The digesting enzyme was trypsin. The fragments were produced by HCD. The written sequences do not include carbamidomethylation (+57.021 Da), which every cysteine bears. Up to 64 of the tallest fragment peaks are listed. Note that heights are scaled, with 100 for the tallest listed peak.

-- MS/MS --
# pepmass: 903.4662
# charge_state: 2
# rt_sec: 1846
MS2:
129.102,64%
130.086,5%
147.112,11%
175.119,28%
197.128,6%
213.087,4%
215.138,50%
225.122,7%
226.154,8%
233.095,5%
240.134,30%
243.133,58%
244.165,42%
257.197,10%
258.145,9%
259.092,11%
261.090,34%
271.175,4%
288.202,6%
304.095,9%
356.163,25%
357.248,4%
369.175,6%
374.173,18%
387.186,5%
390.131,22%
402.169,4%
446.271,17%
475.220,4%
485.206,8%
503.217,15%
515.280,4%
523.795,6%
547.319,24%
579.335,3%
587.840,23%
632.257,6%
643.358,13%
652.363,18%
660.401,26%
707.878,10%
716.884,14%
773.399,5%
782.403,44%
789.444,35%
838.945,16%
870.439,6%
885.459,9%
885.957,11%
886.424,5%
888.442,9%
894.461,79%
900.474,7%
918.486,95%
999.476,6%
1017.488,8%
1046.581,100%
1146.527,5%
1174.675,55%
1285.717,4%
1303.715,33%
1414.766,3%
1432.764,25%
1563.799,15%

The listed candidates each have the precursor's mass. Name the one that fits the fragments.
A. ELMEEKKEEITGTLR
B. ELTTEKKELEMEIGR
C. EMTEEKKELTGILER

ELMEEKKEEITGTLR (A).

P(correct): 0.99
What each peak is:
y1 175.119
a2 215.138
b2-H2O 225.122
int ME-CO 233.095
int EK-H2O 240.134
b2 243.133
int KK 257.197
int EK 258.145
int EE 259.092
int ME 261.090
y2-NH3 271.175
y2 288.202
b3-H2O 356.163
int EEK-H2O 369.175
b3 374.173
int EEK 387.186
int MEE 390.131
y4 446.271
a4 475.220
b4-H2O 485.206
b4 503.217
y9-NH3++ 515.280
y9++ 523.795
y5 547.319
y10++ 587.840
b5 632.257
y11-H2O++ 643.358
y11++ 652.363
y6 660.401
y12-H2O++ 707.878
y12++ 716.884
y13-H2O++ 773.399
y13++ 782.403
y7 789.444
y14++ 838.945
b7-H2O 870.439
b7 888.442
precursor-H2O++ 894.461
y8-H2O 900.474
y8 918.486
b8-H2O 999.476
b8 1017.488
y9 1046.581
b9 1146.527
y10 1174.675
y11-H2O 1285.717
y11 1303.715
y12 1432.764
y13 1563.799